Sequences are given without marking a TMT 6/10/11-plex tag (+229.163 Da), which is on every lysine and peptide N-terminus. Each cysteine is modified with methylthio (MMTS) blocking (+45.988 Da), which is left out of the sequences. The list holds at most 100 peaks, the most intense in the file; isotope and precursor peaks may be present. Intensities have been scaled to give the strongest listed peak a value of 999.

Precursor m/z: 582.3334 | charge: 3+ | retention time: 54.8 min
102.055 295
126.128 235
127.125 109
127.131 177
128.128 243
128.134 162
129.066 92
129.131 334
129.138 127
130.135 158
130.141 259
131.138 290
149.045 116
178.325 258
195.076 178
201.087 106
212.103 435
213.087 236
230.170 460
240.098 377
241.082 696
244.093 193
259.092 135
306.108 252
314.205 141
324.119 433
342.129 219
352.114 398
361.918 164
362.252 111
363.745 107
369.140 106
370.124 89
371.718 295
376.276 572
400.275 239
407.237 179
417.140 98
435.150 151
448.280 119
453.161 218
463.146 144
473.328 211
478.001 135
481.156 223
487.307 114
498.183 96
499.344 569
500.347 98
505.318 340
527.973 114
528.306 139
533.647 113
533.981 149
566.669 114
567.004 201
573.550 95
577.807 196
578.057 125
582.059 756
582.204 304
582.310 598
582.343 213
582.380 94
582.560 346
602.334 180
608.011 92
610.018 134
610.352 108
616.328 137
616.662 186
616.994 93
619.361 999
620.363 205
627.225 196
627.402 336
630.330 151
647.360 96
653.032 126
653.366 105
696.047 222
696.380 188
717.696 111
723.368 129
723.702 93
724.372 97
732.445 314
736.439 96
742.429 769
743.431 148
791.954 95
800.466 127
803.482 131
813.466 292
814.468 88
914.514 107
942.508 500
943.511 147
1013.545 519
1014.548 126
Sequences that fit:
1. GLVQDAEAINEK (confidence 99%)
Mods: only the fixed ones | Theoretical neutral mass: 1743.9773 Da | Precursor mass error: +0.6 ppm | Cleavages seen: 10 of 11 | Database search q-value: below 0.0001 | Protein: Laminin subunit alpha-2 (Lama2, Q60675) | Protein positions: 1680-1691 | Taxon: Mus musculus | Order not shown by the fragments: G1-L2
Ions assigned: y3 = 619.361; b5 = 742.429; y1 = 376.276; b3 = 499.344; b8 = 1013.545; b7 = 942.508; intact tag = 230.170; y2 = 505.318; b4 = 627.402; reporter ion = 129.131; y4 = 732.445; Imm-E = 102.055; b6 = 813.466; reporter ion = 131.138; reporter ion = 130.141; reporter ion = 128.128; b2 = 400.275; reporter ion = 126.128; y3 M+1 = 620.363; y3-NH3 = 602.334; reporter ion = 127.131; reporter ion = 128.134; reporter ion = 130.135; b5 M+1 = 743.431; b7 M+1 = 943.511; y5 = 803.482; reporter ion = 129.138; b8 M+1 = 1014.548; y2-H2O = 487.307; reporter ion = 127.125; y6-H2O = 914.514; b3 M+1 = 500.347; b6 M+1 = 814.468

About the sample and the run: Sample source (organism): Mus musculus. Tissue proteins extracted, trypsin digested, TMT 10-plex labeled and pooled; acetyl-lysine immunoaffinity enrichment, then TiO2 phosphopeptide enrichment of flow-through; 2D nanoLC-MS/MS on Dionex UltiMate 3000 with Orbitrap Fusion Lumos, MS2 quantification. The protease used was trypsin. Acquisition was done on Orbitrap Fusion Lumos.